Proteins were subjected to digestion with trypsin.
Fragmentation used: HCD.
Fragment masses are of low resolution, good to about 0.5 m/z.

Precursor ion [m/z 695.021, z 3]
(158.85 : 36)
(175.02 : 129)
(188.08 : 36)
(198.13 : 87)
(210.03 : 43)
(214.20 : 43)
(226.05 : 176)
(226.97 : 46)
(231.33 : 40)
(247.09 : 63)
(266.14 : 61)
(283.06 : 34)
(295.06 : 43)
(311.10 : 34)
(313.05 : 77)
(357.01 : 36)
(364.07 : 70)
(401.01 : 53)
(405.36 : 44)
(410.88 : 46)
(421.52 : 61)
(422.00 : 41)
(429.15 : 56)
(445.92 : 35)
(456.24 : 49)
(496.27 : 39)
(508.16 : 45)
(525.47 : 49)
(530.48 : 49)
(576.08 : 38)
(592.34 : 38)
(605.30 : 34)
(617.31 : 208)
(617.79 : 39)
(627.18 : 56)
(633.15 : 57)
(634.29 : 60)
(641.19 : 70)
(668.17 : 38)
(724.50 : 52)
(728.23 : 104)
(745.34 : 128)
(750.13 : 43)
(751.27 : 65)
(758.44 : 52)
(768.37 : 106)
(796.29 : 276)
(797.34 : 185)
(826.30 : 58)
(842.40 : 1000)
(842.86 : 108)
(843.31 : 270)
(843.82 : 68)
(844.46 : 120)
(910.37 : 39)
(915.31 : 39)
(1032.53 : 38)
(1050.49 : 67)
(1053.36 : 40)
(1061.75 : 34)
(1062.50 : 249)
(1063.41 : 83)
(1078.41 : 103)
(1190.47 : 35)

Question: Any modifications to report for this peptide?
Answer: No, nothing to report.

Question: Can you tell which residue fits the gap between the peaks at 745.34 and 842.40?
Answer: Gap of 97.06 observed, consistent with residue mass 97.05 for proline (P).

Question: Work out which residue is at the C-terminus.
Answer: Arginine, i.e. R.

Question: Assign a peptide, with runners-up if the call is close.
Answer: KLDEFYPQGYPQSLIER
Confidence in the match: almost certain, 99%
Runners-up: none close

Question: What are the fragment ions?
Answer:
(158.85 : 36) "?"
(175.02 : 129) "y1"
(188.08 : 36) "?"
(198.13 : 87) "?"
(210.03 : 43) "?"
(214.20 : 43) "a2"
(226.05 : 176) "?"
(226.97 : 46) "?"
(231.33 : 40) "?"
(247.09 : 63) "?"
(266.14 : 61) "?"
(283.06 : 34) "?"
(295.06 : 43) "?"
(311.10 : 34) "?"
(313.05 : 77) "?"
(357.01 : 36) "?"
(364.07 : 70) "?"
(401.01 : 53) "?"
(405.36 : 44) "?"
(410.88 : 46) "?"
(421.52 : 61) "?"
(422.00 : 41) "?"
(429.15 : 56) "?"
(445.92 : 35) "?"
(456.24 : 49) "?"
(496.27 : 39) "?"
(508.16 : 45) "?"
(525.47 : 49) "?"
(530.48 : 49) "?"
(576.08 : 38) "?"
(592.34 : 38) "?"
(605.30 : 34) "a5"
(617.31 : 208) "y5"
(617.79 : 39) "?"
(627.18 : 56) "?"
(633.15 : 57) "?"
(634.29 : 60) "?"
(641.19 : 70) "?"
(668.17 : 38) "?"
(724.50 : 52) "?"
(728.23 : 104) "y6-NH3"
(745.34 : 128) "y6"
(750.13 : 43) "?"
(751.27 : 65) "?"
(758.44 : 52) "?"
(768.37 : 106) "a6 or b13-H2O^2+"
(796.29 : 276) "b6"
(797.34 : 185) "?"
(826.30 : 58) "?"
(842.40 : 1000) "y7"
(842.86 : 108) "?"
(843.31 : 270) "?"
(843.82 : 68) "?"
(844.46 : 120) "?"
(910.37 : 39) "?"
(915.31 : 39) "?"
(1032.53 : 38) "?"
(1050.49 : 67) "?"
(1053.36 : 40) "?"
(1061.75 : 34) "?"
(1062.50 : 249) "y9"
(1063.41 : 83) "y9 M+1"
(1078.41 : 103) "b9"
(1190.47 : 35) "y10"

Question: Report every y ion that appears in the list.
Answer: y1, y5, y6, y7, y9 and y10.

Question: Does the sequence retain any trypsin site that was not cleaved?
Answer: 1 in total, after K1.

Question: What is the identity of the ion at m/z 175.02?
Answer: The ion y1 gives the peak at m/z 175.02; it corresponds to the last residue (R), charge 1+.